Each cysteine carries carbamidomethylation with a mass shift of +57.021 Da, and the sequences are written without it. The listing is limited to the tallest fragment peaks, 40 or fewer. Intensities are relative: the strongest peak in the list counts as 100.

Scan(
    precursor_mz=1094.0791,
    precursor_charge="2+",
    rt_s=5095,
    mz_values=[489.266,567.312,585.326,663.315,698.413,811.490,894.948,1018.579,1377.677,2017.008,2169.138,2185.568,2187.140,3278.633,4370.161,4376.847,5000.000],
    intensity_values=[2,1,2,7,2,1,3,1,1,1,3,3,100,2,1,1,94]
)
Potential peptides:
  ETAVLAILAHVGSYVPATSCK (possible, 60%)
Precursor neutral mass: 2186.144 Da
Fragment matches:
mz,ion
663.32,y6
585.33,b6
698.41,b7
811.49,b8
567.31,b6-18
2187.14,precursor

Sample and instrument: Organism: Adineta vaga. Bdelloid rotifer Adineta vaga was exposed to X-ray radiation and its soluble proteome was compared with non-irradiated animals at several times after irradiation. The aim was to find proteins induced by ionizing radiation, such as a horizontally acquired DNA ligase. Sample conditions: material: whole animal soluble protein extract. The proteins underwent trypsin digestion. Acquired on timsTOF Pro.